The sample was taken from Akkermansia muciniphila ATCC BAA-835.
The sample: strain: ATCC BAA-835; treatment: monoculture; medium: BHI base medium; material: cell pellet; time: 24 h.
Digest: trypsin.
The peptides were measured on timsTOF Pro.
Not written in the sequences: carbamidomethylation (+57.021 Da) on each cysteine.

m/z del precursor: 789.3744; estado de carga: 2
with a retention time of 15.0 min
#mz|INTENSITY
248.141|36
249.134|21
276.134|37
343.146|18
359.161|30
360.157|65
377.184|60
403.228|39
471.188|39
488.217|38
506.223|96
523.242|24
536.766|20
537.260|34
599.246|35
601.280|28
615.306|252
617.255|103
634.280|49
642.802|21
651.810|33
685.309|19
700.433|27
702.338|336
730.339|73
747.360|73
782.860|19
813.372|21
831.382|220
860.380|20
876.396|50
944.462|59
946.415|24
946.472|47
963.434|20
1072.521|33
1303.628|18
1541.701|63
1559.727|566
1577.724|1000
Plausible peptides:
* QFTEQLESPDIDR [99%]
Modified residues: none
Elemental formula: C67H104N18O26
Matched intensity: 48%
Cleavages seen: 8 of 12
Protein match: UvrABC system protein A (Amuc_2176, B2UPV5)
Location: 1028-1040
Species: Akkermansia muciniphila
Observed mass: 1576.734 Da
Order taken from the database: Q1-F2, P9-D10, I11-R13
Annotated peaks: 702.34 y6+, 615.31 y5+, 831.38 y7+, 617.26 b5-NH3+, 506.22 b4+, 730.34 b6-NH3+, 747.36 b6+, 360.16 b3-NH3+, 377.18 b3+, 944.46 y8+, 876.40 b7+, 634.28 b5+, 403.23 y3+, 488.22 b4-H2O+, 276.13 b2+, 248.14 a2+, 651.81 y11++, 1072.52 y9+, 601.28 y10++, 946.42 b8-NH3+, 642.80 y11-H2O++, 813.37 y7-H2O+, 963.43 b8+, 536.77 y9++, 685.31 y6-NH3+